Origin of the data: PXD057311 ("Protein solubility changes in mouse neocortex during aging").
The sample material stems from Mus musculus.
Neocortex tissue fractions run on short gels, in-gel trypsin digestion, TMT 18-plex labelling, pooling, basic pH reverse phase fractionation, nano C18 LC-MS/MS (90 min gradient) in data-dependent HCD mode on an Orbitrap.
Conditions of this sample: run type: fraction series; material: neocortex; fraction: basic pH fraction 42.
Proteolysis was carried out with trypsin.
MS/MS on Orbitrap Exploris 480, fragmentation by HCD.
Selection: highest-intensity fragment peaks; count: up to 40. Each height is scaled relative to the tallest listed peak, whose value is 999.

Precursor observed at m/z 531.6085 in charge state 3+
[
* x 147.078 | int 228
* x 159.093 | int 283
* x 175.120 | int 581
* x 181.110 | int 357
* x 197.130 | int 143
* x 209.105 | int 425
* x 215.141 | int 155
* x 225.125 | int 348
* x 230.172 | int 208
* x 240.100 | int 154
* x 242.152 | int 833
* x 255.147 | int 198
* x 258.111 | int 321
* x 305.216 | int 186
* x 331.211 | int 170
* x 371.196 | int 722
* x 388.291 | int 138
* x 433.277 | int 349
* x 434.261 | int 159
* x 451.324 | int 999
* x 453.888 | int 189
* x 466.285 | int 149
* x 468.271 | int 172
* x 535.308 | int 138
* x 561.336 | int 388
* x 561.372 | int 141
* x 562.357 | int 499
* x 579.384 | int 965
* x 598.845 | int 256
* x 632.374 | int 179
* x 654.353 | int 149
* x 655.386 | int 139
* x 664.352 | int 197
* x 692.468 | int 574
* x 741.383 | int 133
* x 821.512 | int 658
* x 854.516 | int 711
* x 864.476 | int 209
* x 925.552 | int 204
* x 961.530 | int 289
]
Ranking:
  [TMTpro]-ETETSSWHGVR: firm, 99%
Modifications: a TMTpro tag on the N-terminus
Theoretical neutral mass: 1591.7915 Da
Explained intensity: 22%
Backbone bonds with an ion: 8 of 10
Protein match: Beta-arrestin-1 (Arrb1, E0CY53)
Measured neutral mass: 1591.804 Da
Residues the ladder does not order: T4-S5, G9-V10
Fragment annotation: 159.093: Imm-W; 175.120: y1; 305.216: intact tag; 331.211: y3; 371.196: y6^2+; 434.261: b1; 468.271: y4; 535.308: b2; 654.353: y5; 664.352: b3; 741.383: y6